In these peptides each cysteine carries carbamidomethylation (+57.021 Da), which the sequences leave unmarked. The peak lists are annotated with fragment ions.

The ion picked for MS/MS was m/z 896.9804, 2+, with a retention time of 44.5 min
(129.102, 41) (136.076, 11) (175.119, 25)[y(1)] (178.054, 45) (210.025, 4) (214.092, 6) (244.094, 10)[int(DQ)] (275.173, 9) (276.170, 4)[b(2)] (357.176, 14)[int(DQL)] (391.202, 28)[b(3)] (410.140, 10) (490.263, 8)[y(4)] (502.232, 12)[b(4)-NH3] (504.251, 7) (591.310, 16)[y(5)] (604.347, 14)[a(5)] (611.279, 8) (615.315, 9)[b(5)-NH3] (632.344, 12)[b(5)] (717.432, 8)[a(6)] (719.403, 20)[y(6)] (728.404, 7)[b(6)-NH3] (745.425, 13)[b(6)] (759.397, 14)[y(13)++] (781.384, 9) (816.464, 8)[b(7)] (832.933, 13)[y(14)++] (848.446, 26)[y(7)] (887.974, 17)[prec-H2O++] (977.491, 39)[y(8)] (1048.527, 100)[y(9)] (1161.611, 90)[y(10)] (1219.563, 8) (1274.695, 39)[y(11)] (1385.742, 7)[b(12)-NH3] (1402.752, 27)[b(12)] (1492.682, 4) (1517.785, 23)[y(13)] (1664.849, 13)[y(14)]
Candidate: KFDQLLAEEKTVSER 99%
Mods: none | Molecular formula: C78H129N21O27 | Calculated mass: 1791.9367 Da | Error: +5.3 ppm | Intensity explained: 79% | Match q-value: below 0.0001 | From protein: Myosin motor domain-containing protein (DPMN_026642, A0A9D4RDQ0) | Location: 1345-1359 | Observed mass: 1791.946 Da

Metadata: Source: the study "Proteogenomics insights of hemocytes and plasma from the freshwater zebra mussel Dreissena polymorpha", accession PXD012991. The sample under study is from Dreissena polymorpha. Proteins were cut into peptides with trypsin. Note that the instrument was Q Exactive.